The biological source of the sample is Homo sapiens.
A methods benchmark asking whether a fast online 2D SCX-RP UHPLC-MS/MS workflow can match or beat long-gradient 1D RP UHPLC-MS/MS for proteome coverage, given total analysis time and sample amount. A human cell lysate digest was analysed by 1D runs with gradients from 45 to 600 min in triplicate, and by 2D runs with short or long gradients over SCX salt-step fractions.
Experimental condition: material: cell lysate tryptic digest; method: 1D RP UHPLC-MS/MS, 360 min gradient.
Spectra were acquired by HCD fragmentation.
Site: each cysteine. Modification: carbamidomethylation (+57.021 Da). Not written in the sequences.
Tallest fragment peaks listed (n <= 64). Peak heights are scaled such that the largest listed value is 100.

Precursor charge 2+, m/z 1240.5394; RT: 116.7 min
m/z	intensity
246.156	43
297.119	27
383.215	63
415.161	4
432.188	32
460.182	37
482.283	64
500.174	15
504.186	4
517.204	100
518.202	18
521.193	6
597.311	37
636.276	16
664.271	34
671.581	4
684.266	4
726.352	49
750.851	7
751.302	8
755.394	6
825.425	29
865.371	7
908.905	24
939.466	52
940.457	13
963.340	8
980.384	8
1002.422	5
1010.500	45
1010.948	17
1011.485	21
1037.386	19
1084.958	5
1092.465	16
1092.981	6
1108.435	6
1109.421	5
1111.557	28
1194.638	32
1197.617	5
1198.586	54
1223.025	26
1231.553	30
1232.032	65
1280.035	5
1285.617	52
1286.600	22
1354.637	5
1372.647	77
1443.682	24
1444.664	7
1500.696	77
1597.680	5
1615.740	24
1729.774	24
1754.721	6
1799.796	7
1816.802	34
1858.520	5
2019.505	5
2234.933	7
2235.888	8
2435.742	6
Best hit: (-17.03)-QANYGFSNDGASSSTANVEDVHAR (confident)
Molecular formula: C102H150N32O41
Precursor mass error: +0.3 ppm
Share of listed intensity explained: 81%
Bond coverage: 20 of 23
Protein match: 17S U2 SnRNP complex component HTATSF1 (HTATSF1, O43719)
Taxon: Homo sapiens
Observed mass: 2479.064 Da
Residues the ladder does not order: Q1-N3, A23-R24
What each peak is: 517.20 b(5), 1372.65 y(13), 1500.70 y(15), 1232.03 precursor-17^2, 482.28 y(4), 383.22 y(3), 1198.59 y(11), 1285.62 y(12), 939.47 y(8), 726.35 y(6), 1010.50 y(9), 246.16 y(2), 597.31 y(5), 460.18 b(4), 1816.80 y(18), 664.27 b(6), 432.19 a(4), 825.43 y(7), 1111.56 y(10), 297.12 b(3), 908.91 y(18)^2, 1443.68 y(14), 1729.77 y(17), 1615.74 y(16), 1037.39 b(10), 1010.95 y(20)^2, 636.28 a(6), 500.17 b(5)-17, 980.38 b(9), 963.34 b(9)-17, 751.30 b(7), 750.85 y(15)^2, 2234.93 b(22), 1799.80 y(18)-17, 1754.72 b(18), 1108.44 b(11), 1354.64 y(13)-18